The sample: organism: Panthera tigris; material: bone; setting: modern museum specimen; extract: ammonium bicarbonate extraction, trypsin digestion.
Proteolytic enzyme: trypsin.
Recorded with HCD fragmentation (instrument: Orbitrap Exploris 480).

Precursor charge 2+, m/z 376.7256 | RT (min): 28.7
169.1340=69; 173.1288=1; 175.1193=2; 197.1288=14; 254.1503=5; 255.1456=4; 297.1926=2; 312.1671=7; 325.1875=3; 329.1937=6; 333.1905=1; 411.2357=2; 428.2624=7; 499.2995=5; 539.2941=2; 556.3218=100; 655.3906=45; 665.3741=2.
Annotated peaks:
y1: 175.1193
y3: 329.1937
y4: 428.2624
y5: 499.2995
y6: 556.3218
y7: 655.3906
b2: 197.1288
b3: 254.1503
b4: 325.1875
y2-NH3: 255.1456
y3-NH3: 312.1671
y4-NH3: 411.2357
y6-NH3: 539.2941
a2: 169.1340
a4: 297.1926
What it could be:
* PVGAVGPR 99%
Elemental formula: C33H57N11O9
Calculated monoisotopic mass: 751.4341 Da
Share of listed intensity explained: 98%
Bond coverage: 6 of 7
Peptide ends: one end was not made by the enzyme